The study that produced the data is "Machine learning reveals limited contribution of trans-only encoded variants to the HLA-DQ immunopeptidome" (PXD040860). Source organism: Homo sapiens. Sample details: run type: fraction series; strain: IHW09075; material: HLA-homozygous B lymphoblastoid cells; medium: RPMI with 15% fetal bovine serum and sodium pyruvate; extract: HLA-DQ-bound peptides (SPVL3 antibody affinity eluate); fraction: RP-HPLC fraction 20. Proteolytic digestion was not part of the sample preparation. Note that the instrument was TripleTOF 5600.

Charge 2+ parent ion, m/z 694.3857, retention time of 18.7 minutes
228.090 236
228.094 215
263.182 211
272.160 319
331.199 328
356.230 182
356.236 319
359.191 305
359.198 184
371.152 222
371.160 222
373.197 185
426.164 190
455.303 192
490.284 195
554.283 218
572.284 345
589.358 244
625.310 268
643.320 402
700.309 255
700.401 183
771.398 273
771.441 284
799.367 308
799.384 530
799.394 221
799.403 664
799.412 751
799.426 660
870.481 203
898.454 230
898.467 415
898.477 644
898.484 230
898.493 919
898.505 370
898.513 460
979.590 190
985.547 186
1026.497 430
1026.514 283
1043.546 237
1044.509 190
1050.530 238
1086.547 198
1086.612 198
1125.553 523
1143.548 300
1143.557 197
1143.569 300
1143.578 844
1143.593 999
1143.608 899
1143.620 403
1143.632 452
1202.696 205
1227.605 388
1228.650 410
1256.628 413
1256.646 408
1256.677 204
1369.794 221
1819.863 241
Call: GQEEKAGVVSTGLI
How sure: 0.99
PTMs: none; Monoisotopic mass: 1386.7355 Da; Precursor mass error: +15.4 ppm; Matched intensity: 23%; Bond coverage: 9 of 13; Observed mass: 1386.757 Da; Order not shown by the fragments: G1-Q2, E3-K5, S10-T11
Assigned peaks:
- 426.164: b4-H2O
- 490.284: y5
- 572.284: b5
- 589.358: y6
- 625.310: b6-H2O
- 643.320: b6
- 700.309: b7
- 771.398: a8
- 799.394: b8
- 870.481: a9
- 898.467: b9
- 1086.547: b11
- 1125.553: b12-H2O
- 1143.569: b12
- 1202.696: y12
- 1228.650: a13
- 1256.646: b13